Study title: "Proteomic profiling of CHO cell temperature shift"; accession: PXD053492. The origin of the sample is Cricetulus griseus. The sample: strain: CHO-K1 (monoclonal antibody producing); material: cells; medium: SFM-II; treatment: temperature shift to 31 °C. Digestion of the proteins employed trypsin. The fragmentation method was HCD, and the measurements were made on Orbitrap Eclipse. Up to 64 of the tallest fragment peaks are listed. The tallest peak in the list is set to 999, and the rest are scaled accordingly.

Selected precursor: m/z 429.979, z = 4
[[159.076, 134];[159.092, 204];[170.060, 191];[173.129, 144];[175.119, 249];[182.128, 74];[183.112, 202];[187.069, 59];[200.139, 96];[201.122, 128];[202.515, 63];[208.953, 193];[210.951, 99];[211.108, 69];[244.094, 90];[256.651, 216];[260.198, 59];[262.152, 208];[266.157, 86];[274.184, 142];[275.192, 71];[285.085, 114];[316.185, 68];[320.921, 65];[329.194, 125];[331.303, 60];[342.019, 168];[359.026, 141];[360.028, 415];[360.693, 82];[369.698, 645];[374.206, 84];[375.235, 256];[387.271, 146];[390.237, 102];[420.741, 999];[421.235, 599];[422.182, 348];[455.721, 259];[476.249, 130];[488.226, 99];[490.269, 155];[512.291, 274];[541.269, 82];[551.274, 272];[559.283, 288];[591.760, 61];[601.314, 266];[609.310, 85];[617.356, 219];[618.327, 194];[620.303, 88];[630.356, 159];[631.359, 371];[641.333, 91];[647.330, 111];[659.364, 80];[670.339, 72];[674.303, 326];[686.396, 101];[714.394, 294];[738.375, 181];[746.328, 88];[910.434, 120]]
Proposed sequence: LKHVESIGDPEHISR - confident, 99%
Order taken from the database: L1-K2, H3-V4, E5-I7, G8-D9
Peak annotations:
175.119 y1
256.651 y4 2+
262.152 y2
360.693 y6-H2O 2+
369.698 y6 2+
375.235 y3
455.721 y8 2+
490.269 b9 2+
512.291 y4
620.303 y11 2+
641.333 y5
738.375 y13 2+
910.434 y8